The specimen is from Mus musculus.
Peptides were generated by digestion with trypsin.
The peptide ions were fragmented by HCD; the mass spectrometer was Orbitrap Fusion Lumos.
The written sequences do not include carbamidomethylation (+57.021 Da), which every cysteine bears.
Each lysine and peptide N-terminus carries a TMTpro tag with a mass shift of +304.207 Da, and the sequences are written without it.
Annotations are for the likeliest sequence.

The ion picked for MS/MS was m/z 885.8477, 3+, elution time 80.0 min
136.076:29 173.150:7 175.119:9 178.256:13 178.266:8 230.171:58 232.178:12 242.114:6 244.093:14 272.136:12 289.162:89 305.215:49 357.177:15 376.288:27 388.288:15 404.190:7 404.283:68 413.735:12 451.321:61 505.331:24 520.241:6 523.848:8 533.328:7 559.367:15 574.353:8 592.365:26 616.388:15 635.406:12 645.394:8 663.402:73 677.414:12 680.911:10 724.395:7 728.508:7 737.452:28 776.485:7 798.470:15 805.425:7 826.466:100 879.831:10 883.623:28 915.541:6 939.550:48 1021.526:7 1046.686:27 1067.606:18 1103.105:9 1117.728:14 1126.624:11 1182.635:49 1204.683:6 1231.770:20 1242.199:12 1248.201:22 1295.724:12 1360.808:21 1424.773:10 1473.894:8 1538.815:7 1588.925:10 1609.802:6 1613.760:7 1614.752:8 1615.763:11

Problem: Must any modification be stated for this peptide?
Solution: No modification to report.

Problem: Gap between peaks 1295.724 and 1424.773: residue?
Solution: Difference 129.049, in line with glutamate (E) (residue mass 129.043).

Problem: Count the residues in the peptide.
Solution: A total of 15 residues.

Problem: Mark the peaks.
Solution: y1 +K 451.321, y2 +K 883.623, y3 +Y 1046.686, y3++ 523.848, y4 +A 1117.728, y4++ 559.367, y5 +N 1231.770, y5++ 616.388, y6 +E 1360.808, y6++ 680.911, y7 +I 1473.894, y7++ 737.452, y8 +D 1588.925, y10++ +LQ 915.541, y14++ 1126.624, b1 +V 404.283, b2 +T 505.331, b3 +S 592.365, b4 +A 663.402, b5 +Y 826.466, b6 +L 939.550, b7 +Q 1067.606, b8 +D 1182.635, b9 +I 1295.724, b10 +E 1424.773, b11 +N 1538.815, b14++ +AYK 1103.105, b3-H2O 574.353, b4-H2O 645.394, a1 376.288, a4 635.406, a5 798.470, int(QD) 244.093, int(LQD) 357.177, int(YLQD) 520.241, imm Y 136.076, cleaved tag 305.215

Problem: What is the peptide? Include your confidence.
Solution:
  VTSAYLQDIENAYKK, probability 0.99

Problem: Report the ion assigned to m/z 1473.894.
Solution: The ion y7 accounts for m/z 1473.894: the last 7 residues (IENAYKK), charge 1+.

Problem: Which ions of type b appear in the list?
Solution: b1, b2, b3, b4, b5, b6, b7, b8, b9, b10, b11 and b14.

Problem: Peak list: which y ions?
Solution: y1, y2, y3, y4, y5, y6, y7, y8, y10 and y14.